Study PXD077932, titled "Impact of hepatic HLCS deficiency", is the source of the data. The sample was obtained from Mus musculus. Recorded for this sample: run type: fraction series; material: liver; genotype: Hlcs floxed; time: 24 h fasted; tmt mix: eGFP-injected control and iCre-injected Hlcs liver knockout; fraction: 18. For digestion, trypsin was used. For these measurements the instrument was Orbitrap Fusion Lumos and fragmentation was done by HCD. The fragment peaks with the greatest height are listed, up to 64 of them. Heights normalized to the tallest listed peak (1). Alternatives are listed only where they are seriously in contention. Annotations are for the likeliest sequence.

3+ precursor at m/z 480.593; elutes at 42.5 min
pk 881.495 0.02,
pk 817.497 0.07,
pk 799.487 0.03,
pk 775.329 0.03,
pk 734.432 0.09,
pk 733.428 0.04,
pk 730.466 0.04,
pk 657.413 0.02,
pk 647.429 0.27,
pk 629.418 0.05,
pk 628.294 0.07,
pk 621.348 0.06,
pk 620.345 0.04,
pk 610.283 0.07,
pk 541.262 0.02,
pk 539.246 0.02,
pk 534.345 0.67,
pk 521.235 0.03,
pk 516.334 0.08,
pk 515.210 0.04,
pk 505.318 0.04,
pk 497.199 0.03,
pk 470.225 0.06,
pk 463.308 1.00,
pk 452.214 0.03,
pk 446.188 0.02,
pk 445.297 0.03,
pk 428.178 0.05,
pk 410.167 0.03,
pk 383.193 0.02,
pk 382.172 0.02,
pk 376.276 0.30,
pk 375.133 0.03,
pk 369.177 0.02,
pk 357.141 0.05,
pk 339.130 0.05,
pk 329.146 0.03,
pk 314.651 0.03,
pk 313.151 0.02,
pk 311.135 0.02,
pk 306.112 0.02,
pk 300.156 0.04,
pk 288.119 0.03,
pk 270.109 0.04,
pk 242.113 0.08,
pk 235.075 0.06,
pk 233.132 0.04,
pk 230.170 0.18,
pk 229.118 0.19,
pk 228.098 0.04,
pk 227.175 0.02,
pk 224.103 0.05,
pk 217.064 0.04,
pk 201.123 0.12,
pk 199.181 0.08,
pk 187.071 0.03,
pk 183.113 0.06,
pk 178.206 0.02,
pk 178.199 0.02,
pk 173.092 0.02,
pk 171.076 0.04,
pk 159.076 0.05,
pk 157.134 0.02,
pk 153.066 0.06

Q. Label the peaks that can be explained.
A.
ion	m/z
y1 +K[+229.1629]	376.276
y2 +S	463.308
y3 +A	534.345
y4 +L	647.429
y6 +SM[+15.9949]	881.495
b2 +ID	229.118
b3 +A	300.156
y2-H2O	445.297
y3-H2O	516.334
y4-H2O	629.418
y5-CH4SO	730.466
y6-CH4SO	817.497
b4-H2O	383.193
b5-H2O	470.225
b6-H2O	541.262
b7-H2O	628.294
b8-H2O	775.329
a2	201.123
internal-SA	159.076
internal-AT	173.092
internal-DA	187.071
internal-SM[+15.9949]-H2O	217.064
internal-SM[+15.9949]	235.075
internal-DAT-H2O	270.109
internal-DAT	288.119
internal-ASM[+15.9949]	306.112
tag ion	230.170

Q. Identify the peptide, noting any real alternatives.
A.
#1 IDATSASM[+15.9949]LASK[+229.1629]: 99%

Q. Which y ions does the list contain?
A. y1, y2, y3, y4 and y6.

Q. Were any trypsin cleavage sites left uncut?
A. None present.

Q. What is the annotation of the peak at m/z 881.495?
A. The peak at m/z 881.495 comes from y6, that is, the last 6 residues (SMLASK), charge 1+.